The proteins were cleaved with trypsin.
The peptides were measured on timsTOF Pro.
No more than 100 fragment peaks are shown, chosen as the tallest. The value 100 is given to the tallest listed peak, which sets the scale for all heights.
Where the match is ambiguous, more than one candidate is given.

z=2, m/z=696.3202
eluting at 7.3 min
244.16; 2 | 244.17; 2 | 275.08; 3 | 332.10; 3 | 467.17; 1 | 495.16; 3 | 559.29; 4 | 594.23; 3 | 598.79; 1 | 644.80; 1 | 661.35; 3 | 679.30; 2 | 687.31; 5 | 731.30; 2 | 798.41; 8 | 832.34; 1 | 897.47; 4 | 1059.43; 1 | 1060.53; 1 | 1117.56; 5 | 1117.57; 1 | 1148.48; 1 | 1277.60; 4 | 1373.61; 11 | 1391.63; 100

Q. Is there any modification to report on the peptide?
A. Yes, it has carbamidomethylation on C2.

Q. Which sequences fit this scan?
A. NC[Carbamidomethyl]GYVHTGSTAPK
Confidence in the match: confident
Not ruled out: none found

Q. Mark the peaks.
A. 244.16 (y_2), 661.35 (y_7), 798.41 (y_8), 897.47 (y_9), 1060.53 (y_10), 1117.56 (y_11), 559.29 (y_11^2), 1277.60 (y_12), 275.08 (b_2), 332.10 (b_3), 495.16 (b_4), 594.23 (b_5), 731.30 (b_6), 832.34 (b_7), 1148.48 (b_11), 1059.43 (b_10-H2O), 467.17 (a_4), 687.31 (precursor-H2O^2), 1391.63 (precursor)